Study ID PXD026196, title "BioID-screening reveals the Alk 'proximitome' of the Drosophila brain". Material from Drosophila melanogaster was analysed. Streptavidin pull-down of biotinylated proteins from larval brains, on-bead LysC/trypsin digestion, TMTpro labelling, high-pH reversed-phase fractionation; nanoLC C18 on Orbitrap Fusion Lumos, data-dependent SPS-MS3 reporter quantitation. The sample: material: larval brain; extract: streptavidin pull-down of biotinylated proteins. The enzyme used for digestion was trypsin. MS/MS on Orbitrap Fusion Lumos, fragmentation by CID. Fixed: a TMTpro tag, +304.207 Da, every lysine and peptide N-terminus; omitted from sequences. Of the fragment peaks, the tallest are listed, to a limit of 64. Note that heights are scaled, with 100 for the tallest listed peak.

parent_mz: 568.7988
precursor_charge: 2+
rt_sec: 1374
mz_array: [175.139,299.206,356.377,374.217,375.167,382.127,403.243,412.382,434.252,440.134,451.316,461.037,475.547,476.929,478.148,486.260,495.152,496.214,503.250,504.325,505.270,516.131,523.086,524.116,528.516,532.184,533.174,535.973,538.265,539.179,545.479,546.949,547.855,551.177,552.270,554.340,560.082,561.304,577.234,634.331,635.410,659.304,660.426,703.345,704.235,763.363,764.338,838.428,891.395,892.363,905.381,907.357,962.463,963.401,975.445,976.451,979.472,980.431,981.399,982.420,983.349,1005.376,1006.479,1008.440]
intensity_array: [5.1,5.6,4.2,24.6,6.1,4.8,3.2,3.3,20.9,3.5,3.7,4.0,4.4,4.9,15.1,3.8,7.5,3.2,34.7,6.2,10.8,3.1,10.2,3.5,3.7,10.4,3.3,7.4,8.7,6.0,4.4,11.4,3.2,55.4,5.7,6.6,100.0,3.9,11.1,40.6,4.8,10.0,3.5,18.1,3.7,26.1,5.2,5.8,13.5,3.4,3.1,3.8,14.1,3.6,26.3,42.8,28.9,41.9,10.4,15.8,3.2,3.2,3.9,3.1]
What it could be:
1) EAEEQAR (confidence 0.98)
Modified residues: only the fixed ones
Intensity explained: 21%
Bond coverage: 4 of 6
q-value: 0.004
From protein: GH07340p (Dmel\CG7556, Q9VWL4)
Protein positions: 241-247
Measured neutral mass: 1135.583 Da
Residues the ladder does not order: A2-E3, Q5-A6
Fragment ions: 374.217 is y3, 434.252 is b1, 503.250 is y4, 634.331 is b3, 763.363 is b4, 962.463 is b6